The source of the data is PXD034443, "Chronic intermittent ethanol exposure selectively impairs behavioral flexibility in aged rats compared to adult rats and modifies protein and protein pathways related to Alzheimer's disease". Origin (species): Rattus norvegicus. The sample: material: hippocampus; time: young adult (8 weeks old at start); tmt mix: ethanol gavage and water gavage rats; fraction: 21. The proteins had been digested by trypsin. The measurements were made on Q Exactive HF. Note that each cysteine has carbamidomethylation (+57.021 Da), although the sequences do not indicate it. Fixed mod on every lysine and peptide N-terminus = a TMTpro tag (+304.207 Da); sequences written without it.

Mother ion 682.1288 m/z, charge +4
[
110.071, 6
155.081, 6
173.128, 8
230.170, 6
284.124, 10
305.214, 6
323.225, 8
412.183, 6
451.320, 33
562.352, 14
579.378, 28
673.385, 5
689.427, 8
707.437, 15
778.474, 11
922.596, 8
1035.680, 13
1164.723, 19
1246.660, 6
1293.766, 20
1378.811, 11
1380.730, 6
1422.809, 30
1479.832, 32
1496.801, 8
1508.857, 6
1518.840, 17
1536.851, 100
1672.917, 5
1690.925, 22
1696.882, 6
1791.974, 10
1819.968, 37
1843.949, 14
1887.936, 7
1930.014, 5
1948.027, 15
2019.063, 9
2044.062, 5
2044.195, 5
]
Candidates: {"QGKLEEEGGPGEQAQQK": "99%"}
PTMs: only the fixed ones | Monoisotopic mass: 2724.4864 Da | Mass error: -0.1 ppm | Explained intensity: 84% | Cleavages seen: 13 of 16 | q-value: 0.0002 | Source protein: Transcription elongation factor A like 5 (Tceal5, M0RDJ7) | Order not fixed by the main ion series: Q1-K3, P10-G11
Fragment assignments: 155.081 [internal-GP]; 284.124 [internal-PGE]; 305.214 [cleaved tag]; 412.183 [internal-PGEQ]; 451.320 [y1+]; 562.352 [y2-NH3+]; 579.378 [y2+]; 689.427 [y3-H2O+]; 707.437 [y3+]; 778.474 [y4+]; 922.596 [b3+]; 1035.680 [b4+]; 1164.723 [b5+]; 1246.660 [y9+]; 1293.766 [b6+]; 1422.809 [b7+]; 1479.832 [b8+]; 1508.857 [a9+]; 1518.840 [b9-H2O+]; 1536.851 [b9+]; 1672.917 [b11-H2O+]; 1690.925 [b11+]; 1791.974 [a12+]; 1819.968 [b12+]; 1930.014 [b13-H2O+]; 1948.027 [b13+]; 2019.063 [b14+]